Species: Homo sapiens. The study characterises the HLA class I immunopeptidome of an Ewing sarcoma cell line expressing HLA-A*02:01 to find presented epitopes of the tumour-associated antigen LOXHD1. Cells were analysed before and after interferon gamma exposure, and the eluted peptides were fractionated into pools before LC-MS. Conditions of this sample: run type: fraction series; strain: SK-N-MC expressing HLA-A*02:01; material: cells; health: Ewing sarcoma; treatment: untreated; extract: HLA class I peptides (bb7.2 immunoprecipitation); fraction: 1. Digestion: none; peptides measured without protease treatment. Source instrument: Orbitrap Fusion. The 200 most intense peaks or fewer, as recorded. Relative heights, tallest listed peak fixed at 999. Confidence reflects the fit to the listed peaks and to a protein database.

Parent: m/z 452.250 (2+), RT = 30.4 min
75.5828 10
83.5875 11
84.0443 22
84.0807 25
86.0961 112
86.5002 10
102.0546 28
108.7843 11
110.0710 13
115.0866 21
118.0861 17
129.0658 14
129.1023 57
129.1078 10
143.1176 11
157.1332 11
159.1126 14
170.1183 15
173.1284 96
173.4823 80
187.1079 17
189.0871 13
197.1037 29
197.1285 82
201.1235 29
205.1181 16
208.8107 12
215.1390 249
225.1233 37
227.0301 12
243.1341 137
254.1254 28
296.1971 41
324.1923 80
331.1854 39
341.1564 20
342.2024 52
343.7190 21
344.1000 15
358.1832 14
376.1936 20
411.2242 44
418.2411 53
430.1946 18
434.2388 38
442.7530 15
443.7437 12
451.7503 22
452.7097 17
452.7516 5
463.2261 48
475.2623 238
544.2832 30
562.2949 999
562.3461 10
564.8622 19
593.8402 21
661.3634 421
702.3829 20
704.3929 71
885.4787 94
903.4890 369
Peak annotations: 562.2949 (y6), 661.3634 (y7), 903.4890 (precursor), 215.1390 (a2), 475.2623 (y5), 243.1341 (b2), 86.0961 (immonium L/I), 324.1923 (b3-H2O), 418.2411 (y4), 342.2024 (b3), 411.2242 (b4-H2O), 331.1854 (y7++), 225.1233 (b2-H2O), 544.2832 (y6-H2O), 102.0546 (a1), 84.0443 (immonium E-H2O), 187.1079 (y2-H2O), 118.0861 (y1), 205.1181 (y2), 358.1832 (internal-SGGR)
Interpretation: ELVSGGRSV (very strong, 99%)
Mods: none
Chemical formula: C37H66N12O14
Matched intensity: 72%
Backbone bonds with an ion: 6 of 8
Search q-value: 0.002
Protein: DNA replication licensing factor MCM7 (MCM7, P33993)
Protein positions: 667-675
Stretches of unproven order: E1-L2, G6-R7